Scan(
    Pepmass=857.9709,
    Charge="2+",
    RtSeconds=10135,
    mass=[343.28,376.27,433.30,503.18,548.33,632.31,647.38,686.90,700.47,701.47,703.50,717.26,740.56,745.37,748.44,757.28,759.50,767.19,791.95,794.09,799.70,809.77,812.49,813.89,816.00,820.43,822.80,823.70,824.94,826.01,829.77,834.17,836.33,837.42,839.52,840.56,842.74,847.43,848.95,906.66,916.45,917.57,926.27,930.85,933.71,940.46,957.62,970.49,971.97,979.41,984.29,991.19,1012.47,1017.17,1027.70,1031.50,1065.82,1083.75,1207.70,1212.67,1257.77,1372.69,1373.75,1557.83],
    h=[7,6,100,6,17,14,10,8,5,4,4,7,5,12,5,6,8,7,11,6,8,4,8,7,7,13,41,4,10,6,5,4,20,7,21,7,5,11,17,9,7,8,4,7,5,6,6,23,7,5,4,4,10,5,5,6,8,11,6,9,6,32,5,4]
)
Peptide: [+229.1629]-IC[+57.0215]ELPGLAEQVTR
Estimated probability: 99%
Monoisotopic mass: 1713.9286 Da
Precursor mass error: -0.8 ppm
Matched intensity: 23%
Bond coverage: 3 of 12
Protein match: Mitochondrial antiviral-signaling protein (Mavs, Q66HG9)
Protein positions: 78-90
Protein's organism: Rattus norvegicus
Precursor neutral mass: 1713.927 Da
Stretches of unproven order: C2-L4, P5-L7, A8-R13
Peak annotations: y12 at 1372.69, y9 at 970.49, parent-H2O++ at 848.95, y5 or b3 at 632.31, b4 at 745.37, y10 or b8 at 1083.75, b7 at 1012.47, y11 or b9 at 1212.67, y12++ at 686.90, b1 at 343.28, y12 isotope at 1373.75, y6 at 703.50

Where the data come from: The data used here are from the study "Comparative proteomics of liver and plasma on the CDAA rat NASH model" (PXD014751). The sample was obtained from Rattus norvegicus. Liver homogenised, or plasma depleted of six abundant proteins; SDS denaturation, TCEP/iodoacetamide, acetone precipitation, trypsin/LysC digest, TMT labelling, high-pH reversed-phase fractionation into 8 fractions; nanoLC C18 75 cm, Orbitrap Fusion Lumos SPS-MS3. Sample conditions: strain: Han Wistar (RjHan:WI); time: 12 weeks on diet; diet: CDAA and CSAA animals mixed in one TMT plex. The protein sample was treated with trypsin for digestion. Mass spectrometer Orbitrap Fusion Lumos, fragmentation CID. MS2 resolution: low (0.5 m/z tolerance).